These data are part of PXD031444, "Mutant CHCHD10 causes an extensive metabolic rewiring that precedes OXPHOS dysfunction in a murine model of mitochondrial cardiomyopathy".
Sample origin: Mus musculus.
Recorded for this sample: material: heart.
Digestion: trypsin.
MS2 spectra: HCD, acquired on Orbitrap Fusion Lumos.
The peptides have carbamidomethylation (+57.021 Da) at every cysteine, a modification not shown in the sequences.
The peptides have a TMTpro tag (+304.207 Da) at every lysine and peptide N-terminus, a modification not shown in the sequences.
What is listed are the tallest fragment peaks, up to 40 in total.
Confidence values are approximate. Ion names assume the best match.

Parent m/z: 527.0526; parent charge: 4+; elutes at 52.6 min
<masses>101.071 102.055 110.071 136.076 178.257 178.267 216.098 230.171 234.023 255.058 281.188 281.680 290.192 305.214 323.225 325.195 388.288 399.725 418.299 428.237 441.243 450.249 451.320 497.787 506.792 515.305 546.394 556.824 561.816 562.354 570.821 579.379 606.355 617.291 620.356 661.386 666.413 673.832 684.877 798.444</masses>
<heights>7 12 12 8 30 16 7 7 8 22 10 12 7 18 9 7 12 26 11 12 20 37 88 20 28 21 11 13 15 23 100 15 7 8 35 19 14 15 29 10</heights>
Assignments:
imm Q: 101.071
imm E: 102.055
imm H: 110.071
int. SQ: 216.098
y2-NH3++: 281.680
y2++: 290.192
cleaved tag: 305.214
y3-NH3++: 325.195
b4++: 399.725
b5-H2O++: 441.243
b5++: 450.249
y1+: 451.320
b6-H2O++: 497.787
b6++: 506.792
b7-H2O++: 561.816
y2-NH3+: 562.354
b7++: 570.821
y2+: 579.379
b8++: 620.356
b3+: 661.386
y3+: 666.413
b9++: 684.877
b4+: 798.444
Ranking:
* NIEHTLQVEASQK: 0.98
Formula: C79[13C]14H155N21[15N]4O29
Calculated mass: 2104.1774 Da
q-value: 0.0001
Source protein: Serine hydrolase-like protein (Serhl, Q9EPB5)
Taxon: Mus musculus
Precursor neutral mass: 2104.181 Da
Residues the ladder does not order: N1-E3